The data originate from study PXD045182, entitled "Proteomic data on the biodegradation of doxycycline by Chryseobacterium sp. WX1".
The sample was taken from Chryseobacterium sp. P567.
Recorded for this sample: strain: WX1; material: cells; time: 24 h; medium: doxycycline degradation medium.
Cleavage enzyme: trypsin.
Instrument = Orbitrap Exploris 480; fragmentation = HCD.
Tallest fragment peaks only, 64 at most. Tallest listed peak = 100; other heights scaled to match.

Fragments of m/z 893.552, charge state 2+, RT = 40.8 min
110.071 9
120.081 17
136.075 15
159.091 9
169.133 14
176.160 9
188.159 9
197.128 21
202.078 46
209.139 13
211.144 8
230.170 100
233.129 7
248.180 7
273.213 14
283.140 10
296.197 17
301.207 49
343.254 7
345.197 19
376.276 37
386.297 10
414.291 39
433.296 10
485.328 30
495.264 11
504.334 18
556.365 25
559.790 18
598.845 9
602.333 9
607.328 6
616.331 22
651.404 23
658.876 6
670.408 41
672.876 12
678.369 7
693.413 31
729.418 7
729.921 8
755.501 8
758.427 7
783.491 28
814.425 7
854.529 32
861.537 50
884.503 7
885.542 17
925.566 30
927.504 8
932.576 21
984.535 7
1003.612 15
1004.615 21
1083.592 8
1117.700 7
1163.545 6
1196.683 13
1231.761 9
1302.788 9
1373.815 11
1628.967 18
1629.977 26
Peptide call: (+229.16)-AIAANLAAPIFQK(+229.16)
Confidence in the match: 99%
Runners-up: nothing close
Calculated monoisotopic mass: 1785.0918 Da; Explained intensity: 54%; Bonds covered: 11 of 12; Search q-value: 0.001; Observed mass: 1785.089 Da
What each peak is: immonium F = 120.08 | int. PI = 211.14 | intact tag = 230.17 | a(1)+ = 273.21 | b(1)+ = 301.21 | y(1)+ = 376.28 | a(2)+ = 386.30 | b(2)+ = 414.29 | b(3)+ = 485.33 | y(2)+ = 504.33 | b(4)+ = 556.37 | y(3)+ = 651.40 | b(5)+ = 670.41 | a(6)+ = 755.50 | b(6)+ = 783.49 | b(7)+ = 854.53 | y(5)+ = 861.54 | b(8)+ = 925.57 | y(6)+ = 932.58 | y(7)+ = 1003.61 | b(9)-H2O+ = 1004.62 | b(10)-H2O+ = 1117.70